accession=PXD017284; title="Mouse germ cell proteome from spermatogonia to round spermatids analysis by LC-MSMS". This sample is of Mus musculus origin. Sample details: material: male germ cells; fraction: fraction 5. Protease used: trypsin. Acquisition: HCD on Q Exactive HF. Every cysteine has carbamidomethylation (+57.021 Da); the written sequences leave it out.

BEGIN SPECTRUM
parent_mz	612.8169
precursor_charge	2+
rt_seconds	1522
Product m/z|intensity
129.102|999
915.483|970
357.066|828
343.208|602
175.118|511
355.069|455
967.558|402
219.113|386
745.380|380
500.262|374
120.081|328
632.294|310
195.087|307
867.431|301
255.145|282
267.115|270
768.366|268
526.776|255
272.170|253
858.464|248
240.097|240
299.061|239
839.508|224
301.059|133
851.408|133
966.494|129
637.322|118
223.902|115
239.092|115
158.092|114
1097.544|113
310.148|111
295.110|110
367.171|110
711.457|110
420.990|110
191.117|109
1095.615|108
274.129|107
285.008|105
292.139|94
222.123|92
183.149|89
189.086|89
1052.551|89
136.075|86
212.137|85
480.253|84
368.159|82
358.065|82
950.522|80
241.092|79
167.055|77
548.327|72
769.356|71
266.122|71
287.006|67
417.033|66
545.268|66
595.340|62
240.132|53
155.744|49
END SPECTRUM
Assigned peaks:
175.12: y1 +R
272.17: y2 +P
343.21: y3 +A
545.27: y5 +SD
632.29: y6 +S
745.38: y7 +L
858.46: y8 +L
915.48: y9 +G
1052.55: y10 +H
526.78: y10 2+
310.15: b3 +ATH
367.17: b4 +G
480.25: b5 +L
158.09: y1-NH3
255.15: y2-NH3
292.14: b3-H2O
Possible identities:
#1 ATHGLLSSDAPR 0.99
Modifications: none
Monoisotopic mass: 1223.6258 Da
Error: -5.4 ppm
Bond coverage: 9 of 11
Organism: Mus musculus
Neutral mass: 1223.619 Da
Stretches of unproven order: A1-T2, S8-D9